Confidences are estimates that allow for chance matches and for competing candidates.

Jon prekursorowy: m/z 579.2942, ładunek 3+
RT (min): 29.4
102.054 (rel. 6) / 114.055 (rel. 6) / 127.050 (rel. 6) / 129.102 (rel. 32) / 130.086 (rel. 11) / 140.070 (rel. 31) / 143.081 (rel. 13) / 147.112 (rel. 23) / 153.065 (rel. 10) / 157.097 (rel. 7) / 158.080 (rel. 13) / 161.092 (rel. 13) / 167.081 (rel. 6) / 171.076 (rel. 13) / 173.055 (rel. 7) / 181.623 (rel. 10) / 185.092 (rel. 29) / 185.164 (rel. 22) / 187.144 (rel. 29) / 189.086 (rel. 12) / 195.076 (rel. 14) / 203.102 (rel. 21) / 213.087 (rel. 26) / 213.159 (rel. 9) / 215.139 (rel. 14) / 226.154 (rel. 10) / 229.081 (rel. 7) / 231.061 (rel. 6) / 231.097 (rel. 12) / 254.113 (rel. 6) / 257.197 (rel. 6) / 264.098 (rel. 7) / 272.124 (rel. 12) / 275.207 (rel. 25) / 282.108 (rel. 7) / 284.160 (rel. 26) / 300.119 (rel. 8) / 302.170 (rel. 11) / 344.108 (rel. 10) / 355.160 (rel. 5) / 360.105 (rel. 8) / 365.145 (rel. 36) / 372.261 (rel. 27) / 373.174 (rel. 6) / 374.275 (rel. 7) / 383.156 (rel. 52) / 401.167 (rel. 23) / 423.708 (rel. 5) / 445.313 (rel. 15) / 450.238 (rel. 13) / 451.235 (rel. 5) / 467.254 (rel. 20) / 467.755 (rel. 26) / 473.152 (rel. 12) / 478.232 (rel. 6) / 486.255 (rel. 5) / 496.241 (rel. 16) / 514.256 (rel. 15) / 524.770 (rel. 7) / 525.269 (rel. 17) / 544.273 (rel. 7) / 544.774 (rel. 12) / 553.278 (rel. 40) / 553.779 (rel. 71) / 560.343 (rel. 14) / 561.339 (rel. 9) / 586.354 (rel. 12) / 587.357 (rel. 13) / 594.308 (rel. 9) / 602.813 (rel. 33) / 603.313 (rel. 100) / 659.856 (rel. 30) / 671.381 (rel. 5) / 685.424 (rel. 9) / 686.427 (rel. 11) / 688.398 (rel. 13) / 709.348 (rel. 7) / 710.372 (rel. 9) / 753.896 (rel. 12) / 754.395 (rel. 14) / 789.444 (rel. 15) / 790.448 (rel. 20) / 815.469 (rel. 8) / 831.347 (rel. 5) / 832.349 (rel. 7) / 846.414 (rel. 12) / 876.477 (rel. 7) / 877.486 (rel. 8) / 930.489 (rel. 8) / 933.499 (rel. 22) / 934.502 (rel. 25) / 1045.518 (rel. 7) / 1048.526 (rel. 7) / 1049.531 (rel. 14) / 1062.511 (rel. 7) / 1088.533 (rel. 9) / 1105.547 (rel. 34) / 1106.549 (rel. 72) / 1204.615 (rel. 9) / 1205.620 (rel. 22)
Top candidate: ETSTIVGDGSTQDAVKK
How sure: confident
Monoisotopic mass: 1734.8636 Da | Mass error: -1.6 ppm | Cleavages seen: 13 of 16 | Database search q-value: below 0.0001 | From protein: Chaperonin 60 subunit beta 1, chloroplastic (CPN60B1, P21240) | Location: 382-398 | Precursor neutral mass: 1734.861 Da
Interpreted peaks:
- 147.112: y1+ +K
- 275.207: y2+ +K
- 374.275: y3+ +V
- 445.313: y4+ +A
- 560.343: y5+ +D
- 688.398: y6+ +Q
- 789.444: y7+ +T
- 876.477: y8+ +S
- 933.499: y9+ +G
- 467.254: y9++
- 1048.526: y10+ +D
- 524.770: y10++
- 1105.547: y11+ +G
- 553.278: y11++
- 1204.615: y12+ +V
- 602.813: y12++
- 231.097: b2+ +ET
- 129.102: y1-H2O+
- 130.086: y1-NH3+
- 257.197: y2-H2O+
- 544.273: y11-H2O++
- 213.087: b2-H2O+
- 300.119: b3-H2O+
- 401.167: b4-H2O+
- 102.054: a1+
- 203.102: a2+
- 272.124: internal-VGD
- 284.160: internal-STI-H2O
- 302.170: internal-STI
- 877.486: y8+ isotope
- 934.502: y9+ isotope

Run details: In terms of species, the sample is from Arabidopsis thaliana. Immunoprecipitation of tagged DCS proteins, on-bead Lys-C/trypsin digestion, StageTip cleanup; Easy-nLC 1200 with a 35 cm C18 column, 75 min gradient; Orbitrap Eclipse DDA with HCD fragmentation and ion-trap MS2. Conditions of this sample: genotype: DCS1 overexpression (YFP tag); treatment: immunoprecipitation bait DCS1 (YFP tag). Proteins were subjected to digestion with trypsin. Acquired with HCD fragmentation.